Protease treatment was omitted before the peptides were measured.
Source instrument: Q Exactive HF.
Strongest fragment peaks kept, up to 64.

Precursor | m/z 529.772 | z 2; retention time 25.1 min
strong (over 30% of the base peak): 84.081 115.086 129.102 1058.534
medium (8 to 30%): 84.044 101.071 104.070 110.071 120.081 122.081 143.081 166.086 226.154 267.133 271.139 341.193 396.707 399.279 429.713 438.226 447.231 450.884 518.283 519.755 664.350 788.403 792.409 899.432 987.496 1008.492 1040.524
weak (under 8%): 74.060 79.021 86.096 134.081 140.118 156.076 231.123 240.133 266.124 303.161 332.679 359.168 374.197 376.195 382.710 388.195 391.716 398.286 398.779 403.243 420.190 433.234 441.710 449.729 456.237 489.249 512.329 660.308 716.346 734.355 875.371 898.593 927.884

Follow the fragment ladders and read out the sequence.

Precursor: m/z 529.772; charge: 2+; neutral mass: 1057.529 Da.

The y series is read from the C-terminus and starts from water plus a proton (19.018):
y1 166.086: +147.068 = F
y2 267.133: +101.047 = T
y? 660.308: +393.175 = an open gap
y? 788.403: +128.095 = K
y? 987.496: +199.093 = a gap (could be A + Q, in either order)
Difference between MH+ and the last y ion: 71.04 = A

b ions: N-terminus first, starting mass one proton (1.007):
b2 143.081: +142.074 = perhaps A + A
b3 271.139: +128.058 = Q
b? 664.350: +393.211 = an open gap
b? 792.409: +128.059 = Q
Mass difference, last b ion to MH+ minus H2O: 248.12 = a gap (could be F + T, in either order)

From b 143.081, y 987.496 and the neutral mass: 71.03 = A
From b 664.350, y 660.308 and the neutral mass: 265.11 = a gap (could be H + Q, in either order)

Partial sequence: AAQK{265.11}QTF.

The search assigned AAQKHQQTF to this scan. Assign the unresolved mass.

- HQ: calculated 265.117, observed 265.11
The whole peptide comes to 1057.530 Da, against 1057.529 measured.

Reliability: confident
Ion assignments: 166.09 (y1) | 267.13 (y2) | 660.31 (y5) | 788.40 (y6) | 987.50 (y8) | 143.08 (b2) | 271.14 (b3) | 664.35 (b6) | 332.68 (b6++) | 792.41 (b7) | 396.71 (b7++) | 447.23 (b8++) | 899.43 (y7-NH3) | 449.73 (y7-H2O++) | 518.28 (b5-H2O) | 388.20 (b7-NH3++) | 438.23 (b8-H2O++) | 115.09 (a2) | 1058.53 (precursor) | 74.06 (immonium T) | 84.04 (immonium Q-NH3) | 84.08 (immonium K-NH3) | 101.07 (immonium Q) | 110.07 (immonium H) | 120.08 (immonium F)